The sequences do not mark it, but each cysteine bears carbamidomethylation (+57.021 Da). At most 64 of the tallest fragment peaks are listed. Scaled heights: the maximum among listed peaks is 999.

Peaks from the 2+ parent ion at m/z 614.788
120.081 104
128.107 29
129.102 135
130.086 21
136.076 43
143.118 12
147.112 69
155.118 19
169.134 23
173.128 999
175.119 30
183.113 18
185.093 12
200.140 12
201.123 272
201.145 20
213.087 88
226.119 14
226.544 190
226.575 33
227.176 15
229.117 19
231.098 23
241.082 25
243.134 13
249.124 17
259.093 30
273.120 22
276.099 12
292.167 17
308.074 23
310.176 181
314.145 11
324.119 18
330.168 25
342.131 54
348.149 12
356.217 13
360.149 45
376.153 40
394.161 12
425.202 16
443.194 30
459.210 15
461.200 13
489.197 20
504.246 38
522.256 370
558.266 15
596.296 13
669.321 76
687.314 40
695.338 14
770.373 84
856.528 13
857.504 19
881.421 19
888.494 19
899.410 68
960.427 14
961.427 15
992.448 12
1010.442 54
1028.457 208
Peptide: TVEETFPDYK (prob. 0.99)
Modified residues: none; Monoisotopic mass: 1227.5659 Da; Matched intensity: 78%; Cleavages seen: 8 of 9; Source protein: Beta sliding clamp (Ferpe_1608, H9UDS4); Residues: 237-246; Residues the ladder does not order: T1-V2
Interpreted peaks: 173.128 is a2, 522.256 is y4, 201.123 is b2, 1028.457 is y8, 310.176 is y2, 129.102 is y1-H2O, 120.081 is imm(F), 213.087 is int. PD, 770.373 is y6, 669.321 is y5, 147.112 is y1, 899.410 is y7, 1010.442 is y8-H2O, 136.076 is imm(Y), 376.153 is int. PDY, 504.246 is y4-H2O, 259.093 is int. EE, 241.082 is int. EE-H2O, 330.168 is b3, 231.098 is int. ET, 130.086 is y1-NH3, 229.117 is int. VE, 183.113 is b2-H2O, 249.124 is int. TF, 292.167 is y2-H2O, 425.202 is y3, 459.210 is b4, 461.200 is int. TFPD, 185.093 is int. PD-CO

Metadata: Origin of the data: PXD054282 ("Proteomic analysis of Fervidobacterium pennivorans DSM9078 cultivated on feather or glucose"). The sample was obtained from Fervidobacterium pennivorans DSM 9078. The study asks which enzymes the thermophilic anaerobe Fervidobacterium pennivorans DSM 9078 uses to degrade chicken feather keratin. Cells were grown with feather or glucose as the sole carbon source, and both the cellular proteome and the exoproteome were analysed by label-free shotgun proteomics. Conditions of this sample: strain: DSM 9078; genome: CP003260. Proteins were cut into peptides with trypsin. Recorded on Orbitrap Exploris 480.